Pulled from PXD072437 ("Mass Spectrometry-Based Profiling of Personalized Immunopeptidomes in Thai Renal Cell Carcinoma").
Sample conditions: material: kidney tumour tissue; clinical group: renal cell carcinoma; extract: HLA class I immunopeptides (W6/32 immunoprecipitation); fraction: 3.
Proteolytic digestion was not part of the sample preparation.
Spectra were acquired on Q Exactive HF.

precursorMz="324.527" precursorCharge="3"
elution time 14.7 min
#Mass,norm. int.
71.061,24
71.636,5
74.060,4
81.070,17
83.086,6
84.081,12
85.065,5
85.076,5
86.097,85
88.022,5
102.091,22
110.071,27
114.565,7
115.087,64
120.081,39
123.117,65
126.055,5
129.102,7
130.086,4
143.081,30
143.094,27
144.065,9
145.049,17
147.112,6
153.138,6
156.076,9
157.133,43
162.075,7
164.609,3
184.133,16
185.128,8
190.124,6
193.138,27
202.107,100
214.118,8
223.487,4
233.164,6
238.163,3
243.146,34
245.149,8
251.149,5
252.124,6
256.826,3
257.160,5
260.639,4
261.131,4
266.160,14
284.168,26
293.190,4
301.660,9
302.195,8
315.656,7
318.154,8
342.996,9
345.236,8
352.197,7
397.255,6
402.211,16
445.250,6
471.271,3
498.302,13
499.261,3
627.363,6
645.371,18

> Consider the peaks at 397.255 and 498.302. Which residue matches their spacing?
Observed 101.047, residue mass 101.048, matched to threonine (T).

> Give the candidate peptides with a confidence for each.
AAALFTIHK
Posterior probability: 99%
Could also be: none in contention

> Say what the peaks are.
y1^2+ = 74.060 | imm. K-NH3 = 84.081 | imm. L/I = 86.097 | imm. H = 110.071 | a2 = 115.087 | imm. F = 120.081 | y1-H2O = 129.102 | y1-NH3 = 130.086 | b2 = 143.081 | y1 = 147.112 | b3 = 214.118 | y2-H2O = 266.160 | y2 = 284.168 | int(TIH) = 352.197 | y3 = 397.255 | y4 = 498.302 | int(FTIH) = 499.261 | y5-H2O = 627.363 | y5 = 645.371

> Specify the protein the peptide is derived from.
Nck-associated protein 1 (NCKAP1, Q9Y2A7), residues 1040 to 1048.

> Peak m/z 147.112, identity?
The peak at m/z 147.112 belongs to y1, i.e. the last residue (K), charge 1+.

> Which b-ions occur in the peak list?
b2 and b3.

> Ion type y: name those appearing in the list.
y1, y2, y3, y4 and y5.